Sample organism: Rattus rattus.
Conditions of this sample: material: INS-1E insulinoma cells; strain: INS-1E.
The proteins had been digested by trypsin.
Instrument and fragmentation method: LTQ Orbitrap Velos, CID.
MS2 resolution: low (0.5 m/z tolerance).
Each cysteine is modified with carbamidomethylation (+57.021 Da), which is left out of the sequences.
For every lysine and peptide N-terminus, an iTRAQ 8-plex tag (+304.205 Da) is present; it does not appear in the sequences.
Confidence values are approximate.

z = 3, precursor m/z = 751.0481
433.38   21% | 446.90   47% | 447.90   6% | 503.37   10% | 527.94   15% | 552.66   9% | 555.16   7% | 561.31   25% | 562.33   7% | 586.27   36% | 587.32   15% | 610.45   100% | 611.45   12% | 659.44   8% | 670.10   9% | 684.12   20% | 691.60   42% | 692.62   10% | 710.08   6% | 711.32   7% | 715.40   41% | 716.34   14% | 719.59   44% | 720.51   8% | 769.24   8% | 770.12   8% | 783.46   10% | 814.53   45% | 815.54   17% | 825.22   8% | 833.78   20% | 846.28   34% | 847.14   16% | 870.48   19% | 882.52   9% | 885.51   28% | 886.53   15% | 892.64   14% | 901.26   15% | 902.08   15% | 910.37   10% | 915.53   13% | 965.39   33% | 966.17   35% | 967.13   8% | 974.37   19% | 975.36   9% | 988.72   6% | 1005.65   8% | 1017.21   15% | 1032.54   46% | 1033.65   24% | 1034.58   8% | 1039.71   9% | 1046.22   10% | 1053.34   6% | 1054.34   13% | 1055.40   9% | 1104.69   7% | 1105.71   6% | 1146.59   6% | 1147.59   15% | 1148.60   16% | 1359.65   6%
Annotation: 586.27 [y4] | 715.40 [y5 +E] | 814.53 [y6 +V] | 885.51 [y7 +A] | 1032.54 [y8 +F] | 1147.59 [y9 +D] | 1359.65 [y11 +LV] | 846.28 [y14²⁺ +PPD[+21.9819]] | 910.37 [y15²⁺ +Q] | 433.38 [b1 +Q] | 561.31 [b2 +Q] | 892.64 [b5 +PPD[+21.9819]] | 446.90 [b5²⁺] | 1005.65 [b6 +L] | 1104.69 [b7 +V] | 610.45 [b8²⁺ +D] | 684.12 [b9²⁺ +F] | 719.59 [b10²⁺ +A] | 769.24 [b11²⁺ +V] | 833.78 [b12²⁺ +E] | 562.33 [b2 isotope] | 587.32 [y4 isotope] | 716.34 [y5 isotope] | 815.54 [y6 isotope] | 886.53 [y7 isotope] | 1033.65 [y8 isotope] | 1105.71 [b7 isotope]
Proposed peptide: QQPPDLVDFAVEYFTR and a sodium ion in place of a proton (+21.982 Da), position not fixed by the fragments (prob. 90%)
From protein: cAMP-dependent protein kinase type II-alpha regulatory subunit (Prkar2a, P12368)